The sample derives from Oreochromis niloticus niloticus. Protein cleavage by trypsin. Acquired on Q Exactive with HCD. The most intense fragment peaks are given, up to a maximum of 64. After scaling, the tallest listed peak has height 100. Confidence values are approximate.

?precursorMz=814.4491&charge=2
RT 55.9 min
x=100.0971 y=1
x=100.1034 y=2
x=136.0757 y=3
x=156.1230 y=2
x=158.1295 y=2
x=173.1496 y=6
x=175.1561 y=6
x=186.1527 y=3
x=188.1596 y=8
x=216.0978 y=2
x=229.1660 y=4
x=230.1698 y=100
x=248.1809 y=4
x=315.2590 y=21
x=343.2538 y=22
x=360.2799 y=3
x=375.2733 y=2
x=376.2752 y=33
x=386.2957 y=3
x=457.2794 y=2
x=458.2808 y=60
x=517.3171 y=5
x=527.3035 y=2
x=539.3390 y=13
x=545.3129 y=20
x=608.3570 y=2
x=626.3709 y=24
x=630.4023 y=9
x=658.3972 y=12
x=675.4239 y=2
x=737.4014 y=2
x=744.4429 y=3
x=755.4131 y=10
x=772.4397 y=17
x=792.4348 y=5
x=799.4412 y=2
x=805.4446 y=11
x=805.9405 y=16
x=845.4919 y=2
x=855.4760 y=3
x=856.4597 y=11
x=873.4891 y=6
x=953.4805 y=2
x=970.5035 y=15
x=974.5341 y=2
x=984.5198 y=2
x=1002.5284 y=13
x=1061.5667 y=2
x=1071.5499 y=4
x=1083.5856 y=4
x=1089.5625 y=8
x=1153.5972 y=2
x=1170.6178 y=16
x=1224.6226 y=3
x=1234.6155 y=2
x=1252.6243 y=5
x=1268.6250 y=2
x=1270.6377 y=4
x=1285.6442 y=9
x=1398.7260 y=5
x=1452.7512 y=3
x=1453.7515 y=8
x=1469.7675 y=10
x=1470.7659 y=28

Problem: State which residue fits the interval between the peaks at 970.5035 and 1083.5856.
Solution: A gap of 113.0821 fits leucine or isoleucine (L/I), residue mass 113.0841.

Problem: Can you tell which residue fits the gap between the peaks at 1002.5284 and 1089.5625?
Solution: Measured gap 87.0341 versus residue mass 87.0320: a match to serine (S).

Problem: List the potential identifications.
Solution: (+229.16)-LDSLNTESYK(+229.16) (0.99)

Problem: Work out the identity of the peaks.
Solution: 136.08 -> immonium Y; 216.10 -> int. NT; 230.17 -> cleaved tag; 315.26 -> a1; 343.25 -> b1; 376.28 -> y1; 458.28 -> b2; 517.32 -> a3; 527.30 -> b3-H2O; 539.34 -> y2; 545.31 -> b3; 608.36 -> y3-H2O; 626.37 -> y3; 630.40 -> a4; 658.40 -> b4; 737.40 -> y4-H2O; 744.44 -> a5; 755.41 -> y4; 772.44 -> b5; 805.44 -> prec-H2O(2+); 805.94 -> prec-NH3(2+); 845.49 -> a6; 855.48 -> b6-H2O; 856.46 -> y5; 873.49 -> b6; 953.48 -> y6-NH3; 970.50 -> y6; 974.53 -> a7; 984.52 -> b7-H2O; 1002.53 -> b7; 1061.57 -> a8; 1071.55 -> b8-H2O; 1083.59 -> y7; 1089.56 -> b8; 1153.60 -> y8-NH3; 1170.62 -> y8; 1224.62 -> a9; 1234.62 -> b9-H2O; 1252.62 -> b9; 1268.63 -> y9-NH3; 1285.64 -> y9

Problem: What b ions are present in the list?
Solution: b1, b2, b3, b4, b5, b6, b7, b8 and b9.

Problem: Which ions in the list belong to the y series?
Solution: y1, y2, y3, y4, y5, y6, y7, y8 and y9.